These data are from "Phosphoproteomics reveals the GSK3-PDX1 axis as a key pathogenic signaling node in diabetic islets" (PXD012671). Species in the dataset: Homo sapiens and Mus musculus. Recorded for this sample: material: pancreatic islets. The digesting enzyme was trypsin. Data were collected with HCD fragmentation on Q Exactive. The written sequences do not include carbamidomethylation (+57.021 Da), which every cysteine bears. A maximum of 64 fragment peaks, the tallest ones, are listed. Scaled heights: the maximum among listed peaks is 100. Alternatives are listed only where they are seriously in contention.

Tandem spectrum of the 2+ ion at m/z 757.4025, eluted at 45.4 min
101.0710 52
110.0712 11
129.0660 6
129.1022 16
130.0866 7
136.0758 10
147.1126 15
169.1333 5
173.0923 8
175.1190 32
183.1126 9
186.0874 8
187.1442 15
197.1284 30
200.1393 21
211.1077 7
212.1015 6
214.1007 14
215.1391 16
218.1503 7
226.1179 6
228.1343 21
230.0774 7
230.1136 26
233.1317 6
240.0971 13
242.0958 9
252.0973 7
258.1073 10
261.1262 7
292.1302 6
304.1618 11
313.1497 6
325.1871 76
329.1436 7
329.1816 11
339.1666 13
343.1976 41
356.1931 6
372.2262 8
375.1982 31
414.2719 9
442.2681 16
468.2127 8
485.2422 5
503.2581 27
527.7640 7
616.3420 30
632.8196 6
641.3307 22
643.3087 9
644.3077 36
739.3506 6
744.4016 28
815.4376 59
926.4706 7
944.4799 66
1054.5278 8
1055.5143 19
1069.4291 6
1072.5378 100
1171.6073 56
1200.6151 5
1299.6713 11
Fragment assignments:
ion	m/z
y1 +R	175.1190
y2 +E	304.1618
y3 +A	375.1982
y4 +Q	503.2581
y5 +L	616.3420
y6 +Q	744.4016
y7 +A	815.4376
y8 +E	944.4799
y9 +Q	1072.5378
y10 +V	1171.6073
y11 +Q	1299.6713
b2 +LT	215.1391
b3 +Q	343.1976
b4 +V	442.2681
y4-H2O	485.2422
y8-H2O	926.4706
y9-H2O	1054.5278
y9-NH3	1055.5143
y9-H2O++	527.7640
y11-H2O++	641.3307
b2-H2O	197.1284
b3-H2O	325.1871
a2	187.1442
a4	414.2719
internal QV-CO	200.1393
internal TQ-H2O	212.1015
internal QV	228.1343
internal TQ	230.1136
internal QE-H2O	240.0971
internal QE	258.1073
internal QEA	329.1436
internal TQV	329.1816
internal QVQ	356.1931
imm. Q	101.0710
Peptide: LTQVQEAQLQAER
Confidence: 99%
Runners-up: -
Modified residues: none; Calculated mass: 1512.7896 Da; Precursor mass error: +0.5 ppm; Intensity explained: 77%; Bonds covered: 11 of 12; Measured neutral mass: 1512.790 Da